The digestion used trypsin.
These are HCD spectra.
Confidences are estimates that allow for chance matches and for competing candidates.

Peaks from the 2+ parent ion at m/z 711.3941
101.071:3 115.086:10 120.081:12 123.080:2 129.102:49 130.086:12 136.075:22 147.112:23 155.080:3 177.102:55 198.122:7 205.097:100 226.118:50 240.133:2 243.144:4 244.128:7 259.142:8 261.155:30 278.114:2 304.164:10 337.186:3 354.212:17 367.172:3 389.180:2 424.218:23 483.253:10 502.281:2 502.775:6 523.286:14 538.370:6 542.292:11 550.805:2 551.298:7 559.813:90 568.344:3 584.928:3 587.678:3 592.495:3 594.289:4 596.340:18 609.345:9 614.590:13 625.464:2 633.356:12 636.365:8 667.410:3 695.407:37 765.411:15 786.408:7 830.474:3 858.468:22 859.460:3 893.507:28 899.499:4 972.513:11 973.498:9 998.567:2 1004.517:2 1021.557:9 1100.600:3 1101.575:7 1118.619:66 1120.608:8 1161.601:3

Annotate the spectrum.
  101.071 imm. Q
  120.081 imm. F
  129.102 y1-H2O
  130.086 y1-NH3
  136.075 imm. Y
  147.112 y1
  177.102 a2
  198.122 internal PQ-CO
  205.097 b2
  226.118 internal PQ
  243.144 y2-H2O
  244.128 y2-NH3
  261.155 y2
  278.114 internal YN
  304.164 b3
  354.212 internal PQK
  424.218 y3
  483.253 internal PQKE
  502.281 y8-H2O++
  502.775 y8-NH3++
  523.286 y4
  550.805 y9-H2O++
  551.298 y9-NH3++
  559.813 y9++
  596.340 internal PQKEI
  609.345 y10++
  636.365 y5
  695.407 internal PQKEIV
  765.411 y6
  786.408 b7
  893.507 y7
  899.499 b8
  998.567 b9
  1021.557 y8
  1100.600 y9-H2O
  1118.619 y9

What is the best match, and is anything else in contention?
GFVPQKEIVYNK
Est. probability: 99%

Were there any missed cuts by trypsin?
Cleavage did not occur after K6; the total is 1.

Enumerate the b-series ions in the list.
b2, b3, b7, b8 and b9.

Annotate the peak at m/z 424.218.
The m/z 424.218 peak is y3, meaning the last 3 residues (YNK), charge 1+.

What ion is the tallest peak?
The annotation at m/z 205.097 is b2, which stands for the first 2 residues (GF), charge 1+.